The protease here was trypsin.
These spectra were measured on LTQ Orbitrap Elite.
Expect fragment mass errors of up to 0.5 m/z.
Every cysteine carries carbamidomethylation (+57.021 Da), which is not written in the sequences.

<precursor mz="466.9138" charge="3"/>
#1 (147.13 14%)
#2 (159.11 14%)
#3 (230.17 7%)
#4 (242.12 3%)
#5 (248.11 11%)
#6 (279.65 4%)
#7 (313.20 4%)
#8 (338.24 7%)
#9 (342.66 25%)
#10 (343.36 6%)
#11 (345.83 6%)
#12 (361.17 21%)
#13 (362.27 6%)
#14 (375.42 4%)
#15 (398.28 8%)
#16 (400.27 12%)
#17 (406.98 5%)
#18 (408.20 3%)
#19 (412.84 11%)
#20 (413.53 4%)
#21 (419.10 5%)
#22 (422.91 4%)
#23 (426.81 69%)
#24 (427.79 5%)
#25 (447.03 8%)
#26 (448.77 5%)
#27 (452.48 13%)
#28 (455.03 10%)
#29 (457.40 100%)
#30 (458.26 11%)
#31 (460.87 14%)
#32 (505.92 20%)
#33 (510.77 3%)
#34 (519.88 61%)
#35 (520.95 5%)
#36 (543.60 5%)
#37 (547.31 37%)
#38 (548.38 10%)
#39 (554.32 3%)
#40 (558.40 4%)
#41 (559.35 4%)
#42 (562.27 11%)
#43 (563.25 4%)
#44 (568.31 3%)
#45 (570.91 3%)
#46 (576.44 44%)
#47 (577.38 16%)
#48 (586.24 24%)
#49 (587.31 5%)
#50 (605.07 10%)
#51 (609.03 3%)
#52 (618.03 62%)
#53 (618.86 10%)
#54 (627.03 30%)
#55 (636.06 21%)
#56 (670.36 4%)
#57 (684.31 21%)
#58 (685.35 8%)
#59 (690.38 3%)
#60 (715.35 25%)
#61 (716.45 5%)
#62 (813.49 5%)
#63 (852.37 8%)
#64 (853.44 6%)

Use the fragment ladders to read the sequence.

The precursor ion at m/z 466.9138 carries charge 3+, so its neutral mass is 1397.720 Da.

y series | from C-terminus | start H2O + H+ (19.018):
y1 147.13: +128.11 = K/Q
y2 248.11: +100.98 = T
y3 361.17: +113.06 = L/I
y4 547.31: +186.14 = W
y5 684.31: +137.00 = H
y6 813.49: +129.18 = E
From the final y ion to the full peptide (MH+): 585.24 = unidentified residues

b ladder (N-terminus first), start = proton (1.007):
b? 313.20: +312.19 = perhaps R + R
b? 400.27: +87.07 = S
b? 586.24: +185.97 = W
b? 715.35: +129.11 = E
b? 852.37: +137.02 = H

That gives {312.19}SWEHWLT(K/Q); these steps do not settle the rest. Mass does not tell L from I, so L stands for either.

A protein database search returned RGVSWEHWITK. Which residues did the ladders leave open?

RGV weighs 312.191, for the gap of 312.19.
The peptide's calculated mass is 1397.720 Da.

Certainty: secure
Peak identities: b7++ (426.81), b10-H2O++ (618.03), b8++ (519.88), b9++ (576.44), y4 (547.31), b10++ (627.03), b6 (715.35), y5++ (342.66), b5 (586.24), y5 (684.31), y3 (361.17), imm W (159.11), y1 (147.13), p-H2O+++ (460.87), b4 (400.27), y2 (248.11), y4 iso1 (548.38), b7 (852.37), y5 iso1 (685.35), y2-H2O (230.17), y3 iso1 (362.27), b7 iso1 (853.44), b6 iso1 (716.45), y6 (813.49), b5 iso1 (587.31), b3 (313.20), b5-H2O (568.31)